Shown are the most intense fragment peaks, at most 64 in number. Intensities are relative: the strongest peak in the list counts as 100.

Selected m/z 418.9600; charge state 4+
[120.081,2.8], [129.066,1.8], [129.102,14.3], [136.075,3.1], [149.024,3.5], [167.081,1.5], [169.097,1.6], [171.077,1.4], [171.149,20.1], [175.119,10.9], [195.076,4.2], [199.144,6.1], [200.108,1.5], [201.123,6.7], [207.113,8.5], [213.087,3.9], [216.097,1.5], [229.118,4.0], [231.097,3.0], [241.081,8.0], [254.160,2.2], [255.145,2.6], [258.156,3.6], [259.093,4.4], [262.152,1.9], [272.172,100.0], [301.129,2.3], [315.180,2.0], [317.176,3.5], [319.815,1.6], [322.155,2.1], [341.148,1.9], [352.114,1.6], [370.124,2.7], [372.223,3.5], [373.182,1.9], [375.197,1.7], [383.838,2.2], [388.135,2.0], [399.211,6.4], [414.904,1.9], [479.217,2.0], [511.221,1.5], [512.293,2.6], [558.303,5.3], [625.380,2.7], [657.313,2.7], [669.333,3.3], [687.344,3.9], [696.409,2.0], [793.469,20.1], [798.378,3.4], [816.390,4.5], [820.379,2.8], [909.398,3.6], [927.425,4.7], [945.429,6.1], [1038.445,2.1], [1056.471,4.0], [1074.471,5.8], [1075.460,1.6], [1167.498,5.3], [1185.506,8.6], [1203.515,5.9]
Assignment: VVEEEEEWKKDPR
How sure: 90%
Chemical formula: C73H113N19O26 | Calculated monoisotopic mass: 1671.8104 Da | Precursor mass error: +0.3 ppm | Taxon: Sordaria macrospora | Measured neutral mass: 1671.811 Da
What each peak is: [(272.172, "y_2"), (171.149, "a_2"), (175.119, "y_1"), (199.144, "b_2"), (558.303, "int(WKKD)"), (372.223, "int(KKD)"), (370.124, "int(EEE-H2O)"), (625.380, "y_5-H2O"), (255.145, "y_2-NH3"), (254.160, "y_2-H2O"), (388.135, "int(EEE)")]

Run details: The sample was prepared from Sordaria macrospora. Digestion was done with trypsin.